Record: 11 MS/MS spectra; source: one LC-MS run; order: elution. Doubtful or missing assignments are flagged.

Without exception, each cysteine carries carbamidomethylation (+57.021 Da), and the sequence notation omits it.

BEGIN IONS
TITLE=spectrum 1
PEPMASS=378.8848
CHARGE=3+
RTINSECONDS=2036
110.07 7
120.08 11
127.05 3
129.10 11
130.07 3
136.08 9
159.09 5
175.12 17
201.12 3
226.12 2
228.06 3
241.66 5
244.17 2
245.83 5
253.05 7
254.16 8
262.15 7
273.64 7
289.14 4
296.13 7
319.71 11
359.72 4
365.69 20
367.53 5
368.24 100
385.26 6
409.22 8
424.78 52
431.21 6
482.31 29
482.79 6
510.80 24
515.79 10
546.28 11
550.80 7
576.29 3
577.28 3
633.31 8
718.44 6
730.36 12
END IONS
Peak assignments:
175.12 y1
385.26 y3
482.31 y4
241.66 y4^2
319.71 y5^2
368.24 y6^2
424.78 y7^2
510.80 y9^2
718.44 y6-NH3
359.72 y6-NH3^2
254.16 internal PR
Best match: NGDLPRPPLR
Confidence: high, 99%
Alternative assignments: none close

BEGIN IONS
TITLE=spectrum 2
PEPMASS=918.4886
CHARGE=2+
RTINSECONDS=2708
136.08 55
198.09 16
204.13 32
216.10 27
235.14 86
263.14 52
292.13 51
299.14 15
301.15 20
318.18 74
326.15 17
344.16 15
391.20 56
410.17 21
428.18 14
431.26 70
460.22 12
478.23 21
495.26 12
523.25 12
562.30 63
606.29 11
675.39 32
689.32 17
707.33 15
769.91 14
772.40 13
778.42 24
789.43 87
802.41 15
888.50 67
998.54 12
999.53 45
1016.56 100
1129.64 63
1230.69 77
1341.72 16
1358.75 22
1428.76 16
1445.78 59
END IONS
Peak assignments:
204.13 y2
318.18 y3
431.26 y4
562.30 y5
675.39 y6
789.43 y7
888.50 y8
1016.56 y9
1129.64 y10
1230.69 y11
1358.75 y12
1445.78 y13
263.14 b2
391.20 b3
478.23 b4
606.29 b5
707.33 b6
301.15 y3-NH3
772.40 y7-NH3
999.53 y9-NH3
1341.72 y12-NH3
1428.76 y13-NH3
778.42 y14-H2O^2
460.22 b4-H2O
689.32 b6-H2O
802.41 b7-H2O
235.14 a2
198.09 internal QS-H2O
216.10 internal QS
292.13 internal YQ
326.15 internal QSQ-H2O
344.16 internal QSQ
136.08 imm. Y
Best match: VYQSQTIQVNLMLNGK
Confidence: high, 99%
Alternative assignments: none close

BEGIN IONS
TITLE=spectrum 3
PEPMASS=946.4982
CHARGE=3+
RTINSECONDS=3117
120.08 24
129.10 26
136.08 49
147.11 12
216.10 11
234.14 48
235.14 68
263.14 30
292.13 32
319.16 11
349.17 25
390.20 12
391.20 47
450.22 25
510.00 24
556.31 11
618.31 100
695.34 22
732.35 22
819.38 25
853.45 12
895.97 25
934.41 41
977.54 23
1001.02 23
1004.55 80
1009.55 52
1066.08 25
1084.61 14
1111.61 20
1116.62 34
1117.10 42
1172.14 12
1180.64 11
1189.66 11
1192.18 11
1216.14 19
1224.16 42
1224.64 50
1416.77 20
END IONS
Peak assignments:
147.11 y1
319.16 y3
390.20 y4
695.34 y7
1004.55 y10
1189.66 y12
1416.77 y14
895.97 y17^2
1009.55 y19^2
1066.08 y20^2
1116.62 y21^2
1180.64 y22^2
1224.16 y23^2
263.14 b2
391.20 b3
1224.64 b22^2
129.10 y1-H2O
977.54 y19-CH4SO^2
1001.02 y19-NH3^2
1084.61 y21-CH4SO^2
1172.14 y22-NH3^2
1216.14 b22-NH3^2
235.14 a2
216.10 internal QS
292.13 internal YQ
120.08 imm. F
136.08 imm. Y
Best match: VYQSQTIQVNLM[Oxidation]LNGKPVISAFAGDK
Confidence: high, 99%
Alternative assignments: none close

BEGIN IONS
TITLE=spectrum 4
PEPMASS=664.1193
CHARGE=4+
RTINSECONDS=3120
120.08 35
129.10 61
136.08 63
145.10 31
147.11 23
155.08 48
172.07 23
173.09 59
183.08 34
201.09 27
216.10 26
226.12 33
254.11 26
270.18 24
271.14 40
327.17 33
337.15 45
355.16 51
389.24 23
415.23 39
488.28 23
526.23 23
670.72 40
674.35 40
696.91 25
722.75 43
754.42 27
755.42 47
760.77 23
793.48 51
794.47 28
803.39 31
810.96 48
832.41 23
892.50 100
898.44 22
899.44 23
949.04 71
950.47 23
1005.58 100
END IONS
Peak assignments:
147.11 y1
389.24 y3
793.48 y6
696.91 y11^2
754.42 y12^2
810.96 y13^2
892.50 y14^2
949.04 y15^2
1005.58 y16^2
670.72 y16^3
722.75 y18^3
760.77 y19^3
201.09 b2
129.10 y1-H2O
183.08 b2-H2O
254.11 b3-H2O
355.16 b4-H2O
526.23 b6-H2O
173.09 a2
172.07 internal NG
216.10 internal TN
270.18 internal GVL
271.14 internal NGV
136.08 imm. Y
Best match: EAATNGVLLYLDKEDKVYLKLEK at M+1
Confidence: fairly high, 90%
Alternative assignments: none close

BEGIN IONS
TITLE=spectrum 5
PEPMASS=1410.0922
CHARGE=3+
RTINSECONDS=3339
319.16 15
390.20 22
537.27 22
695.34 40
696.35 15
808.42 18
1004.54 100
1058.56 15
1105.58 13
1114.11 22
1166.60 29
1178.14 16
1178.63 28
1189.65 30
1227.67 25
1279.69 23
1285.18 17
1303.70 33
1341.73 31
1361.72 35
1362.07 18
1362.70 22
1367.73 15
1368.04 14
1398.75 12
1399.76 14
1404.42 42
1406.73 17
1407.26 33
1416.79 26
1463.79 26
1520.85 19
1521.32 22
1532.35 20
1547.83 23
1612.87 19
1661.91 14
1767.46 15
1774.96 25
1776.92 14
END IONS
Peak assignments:
319.16 y3
390.20 y4
537.27 y5
695.34 y7
808.42 y8
1004.54 y10
1189.65 y12
1303.70 y13
1416.79 y14
1547.83 y15
1774.96 y17
1361.72 y25^2
1166.60 b10
1279.69 b11
1114.11 b19^2
1178.14 b20^2
1227.67 b21^2
1406.73 b24^2
1612.87 b28^2
1767.46 b31^2
1399.76 y14-NH3
1105.58 b19-NH3^2
1404.42 precursor-NH3^3
Best match: KGIYSFSFHVIKVYQSQTIQVNLMLNGKPVISAFAGDK
Confidence: fairly high, 90%
Alternative assignments: none close

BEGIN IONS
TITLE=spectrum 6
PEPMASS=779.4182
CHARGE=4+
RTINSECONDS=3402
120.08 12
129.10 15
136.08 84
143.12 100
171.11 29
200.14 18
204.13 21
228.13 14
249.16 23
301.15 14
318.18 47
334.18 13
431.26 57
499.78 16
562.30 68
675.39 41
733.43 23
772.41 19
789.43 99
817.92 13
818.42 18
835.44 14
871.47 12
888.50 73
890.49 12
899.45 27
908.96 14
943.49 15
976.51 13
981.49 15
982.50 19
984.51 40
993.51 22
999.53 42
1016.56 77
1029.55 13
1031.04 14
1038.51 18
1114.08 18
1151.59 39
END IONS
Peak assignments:
204.13 y2
318.18 y3
431.26 y4
562.30 y5
675.39 y6
789.43 y7
888.50 y8
1016.56 y9
171.11 b2
1038.51 b9
1151.59 b10
835.44 b14^2
993.51 b17^2
1114.08 b19^2
129.10 y1-H2O
301.15 y3-NH3
772.41 y7-NH3
871.47 y8-NH3
999.53 y9-NH3
984.51 b17-H2O^2
143.12 a2
200.14 internal QV-CO
228.13 internal QV
120.08 imm. F
136.08 imm. Y
Best match: GIYSFSFHVIKVYQSQTIQVNLMLNGK
Confidence: high, 99%
Alternative assignments: none close

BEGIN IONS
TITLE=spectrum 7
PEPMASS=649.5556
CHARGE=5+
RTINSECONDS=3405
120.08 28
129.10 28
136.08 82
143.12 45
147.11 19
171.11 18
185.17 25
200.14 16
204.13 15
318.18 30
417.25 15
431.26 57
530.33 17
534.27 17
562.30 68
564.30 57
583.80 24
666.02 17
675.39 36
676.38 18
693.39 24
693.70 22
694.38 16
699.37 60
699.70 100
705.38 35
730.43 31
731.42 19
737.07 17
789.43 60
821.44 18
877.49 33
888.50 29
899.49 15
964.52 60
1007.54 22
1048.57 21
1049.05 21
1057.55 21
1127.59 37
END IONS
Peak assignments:
147.11 y1
204.13 y2
318.18 y3
431.26 y4
562.30 y5
675.39 y6
789.43 y7
888.50 y8
534.27 b9^2
583.80 b10^2
899.49 b15^2
1057.55 b18^2
705.38 b18^3
129.10 y1-H2O
1049.05 b18-NH3^2
143.12 internal GI-CO
171.11 internal GI
120.08 imm. F
136.08 imm. Y
Best match: KGIYSFSFHVIKVYQSQTIQVNLMLNGK at M+1
Confidence: fairly high, 90%
Alternative assignments: none close

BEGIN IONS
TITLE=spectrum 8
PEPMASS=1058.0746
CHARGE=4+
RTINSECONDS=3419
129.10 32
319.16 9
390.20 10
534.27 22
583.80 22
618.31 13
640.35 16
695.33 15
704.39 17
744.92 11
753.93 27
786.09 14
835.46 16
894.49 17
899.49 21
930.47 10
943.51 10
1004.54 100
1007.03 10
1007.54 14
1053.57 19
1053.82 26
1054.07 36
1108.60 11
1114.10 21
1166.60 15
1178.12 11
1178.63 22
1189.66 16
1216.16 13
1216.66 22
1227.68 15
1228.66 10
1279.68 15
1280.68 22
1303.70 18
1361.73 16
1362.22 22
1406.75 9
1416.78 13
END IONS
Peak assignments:
319.16 y3
390.20 y4
695.33 y7
1004.54 y10
1189.66 y12
1303.70 y13
1416.78 y14
1108.60 y21^2
1216.16 y23^2
930.47 b8
534.27 b9^2
1166.60 b10
583.80 b10^2
1279.68 b11
640.35 b11^2
704.39 b12^2
753.93 b13^2
835.46 b14^2
899.49 b15^2
1007.03 b17^2
1114.10 b19^2
1178.12 b20^2
894.49 b23^3
1406.75 b24^2
129.10 y1-H2O
744.92 b13-H2O^2
1007.54 b17^2 M+1
1216.66 y23^2 M+1
1280.68 b11 M+1
Best match: KGIYSFSFHVIKVYQSQTIQVNLMLNGKPVISAFAGDK at M+1
Confidence: fairly high, 90%
Alternative assignments: none close

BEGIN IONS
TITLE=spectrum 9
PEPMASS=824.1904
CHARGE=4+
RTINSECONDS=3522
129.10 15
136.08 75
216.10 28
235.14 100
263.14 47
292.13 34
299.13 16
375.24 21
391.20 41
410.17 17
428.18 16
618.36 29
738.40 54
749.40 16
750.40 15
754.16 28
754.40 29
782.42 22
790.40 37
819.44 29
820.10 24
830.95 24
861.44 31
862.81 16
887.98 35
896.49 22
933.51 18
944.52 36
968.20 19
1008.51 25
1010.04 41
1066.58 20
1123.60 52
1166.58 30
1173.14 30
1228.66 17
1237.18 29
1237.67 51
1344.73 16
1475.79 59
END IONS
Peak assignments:
375.24 y3
618.36 y5
790.40 y7
861.44 y8
1008.51 y9
1166.58 y11
1475.79 y14
738.40 y14^2
830.95 y16^2
887.98 y17^2
944.52 y18^2
1010.04 y19^2
1066.58 y20^2
1123.60 y21^2
749.40 y21^3
1173.14 y22^2
782.42 y22^3
862.81 y24^3
896.49 y25^3
263.14 b2
391.20 b3
235.14 a2
819.44 precursor-H2O^4
216.10 internal QS
292.13 internal YQ
136.08 imm. Y
Best match: VYQSQTIQVNLMLNGKPVISAFAGDKDVTR at M+1
Confidence: fairly high, 90%
Alternative assignments: none close

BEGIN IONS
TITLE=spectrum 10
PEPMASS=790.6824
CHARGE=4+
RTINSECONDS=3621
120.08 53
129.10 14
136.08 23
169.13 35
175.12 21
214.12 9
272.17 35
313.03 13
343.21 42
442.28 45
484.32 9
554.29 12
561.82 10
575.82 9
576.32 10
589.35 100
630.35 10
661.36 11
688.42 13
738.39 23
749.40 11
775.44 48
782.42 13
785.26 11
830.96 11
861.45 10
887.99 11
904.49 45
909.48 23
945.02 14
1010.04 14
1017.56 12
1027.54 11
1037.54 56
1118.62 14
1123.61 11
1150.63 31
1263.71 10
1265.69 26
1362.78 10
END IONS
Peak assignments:
175.12 y1
272.17 y2
343.21 y3
442.28 y4
589.35 y5
688.42 y6
775.44 y7
904.49 y8
1017.56 y9
1118.62 y10
1265.69 y11
484.32 b4
909.48 b7
1037.54 b8
1150.63 b9
575.82 b9^2
1263.71 b10
1362.78 b11
630.35 b5-NH3
214.12 internal VN
120.08 imm. F
136.08 imm. Y
Best match: TRIIYFDQILVNVGNFFTLESVFVAPR at M+1
Confidence: fairly high, 90%
Alternative assignments: none close

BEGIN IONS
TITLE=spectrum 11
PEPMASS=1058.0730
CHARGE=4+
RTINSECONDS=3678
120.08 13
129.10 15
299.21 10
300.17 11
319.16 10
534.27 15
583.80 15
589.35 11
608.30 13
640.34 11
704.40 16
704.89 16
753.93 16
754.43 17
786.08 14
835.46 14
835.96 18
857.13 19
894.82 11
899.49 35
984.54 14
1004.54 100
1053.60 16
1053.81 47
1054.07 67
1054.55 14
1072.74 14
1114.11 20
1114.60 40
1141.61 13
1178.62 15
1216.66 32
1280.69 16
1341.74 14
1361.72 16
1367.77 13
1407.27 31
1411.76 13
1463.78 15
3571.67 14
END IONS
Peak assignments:
319.16 y3
608.30 y6
1004.54 y10
1216.66 y23^2
1280.69 y24^2
1411.76 y26^2
299.21 b3
534.27 b9^2
583.80 b10^2
640.34 b11^2
704.40 b12^2
753.93 b13^2
835.46 b14^2
899.49 b15^2
1114.60 b19^2
1178.62 b20^2
786.08 b20^3
857.13 b22^3
1341.74 b23^2
894.82 b23^3
1407.27 b24^2
1463.78 b25^2
1361.72 b37^3
129.10 y1-H2O
1053.81 precursor-NH3^4
300.17 internal NGK
120.08 imm. F
835.96 b14^2 M+1
1054.07 precursor-NH3^4 M+1
Best match: KGIYSFSFHVIKVYQSQ[Deamidated]TIQVNLMLNGKPVISAFAGDK
Confidence: very low, 35%
Alternative assignments: KGIYSFSFHVIKVYQSQTIQ[Deamidated]VNLMLNGKPVISAFAGDK (very low, 30%); KGIYSFSFHVIKVYQSQTIQVNLMLNGKPVISAFAGDK at M+1 (very low, 15%); KGIYSFSFHVIKVYQSQTIQVN[Deamidated]LMLNGKPVISAFAGDK (very low, 5%)

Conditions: Sample origin: Homo sapiens. The protease used was trypsin. Fragmentation technique: HCD.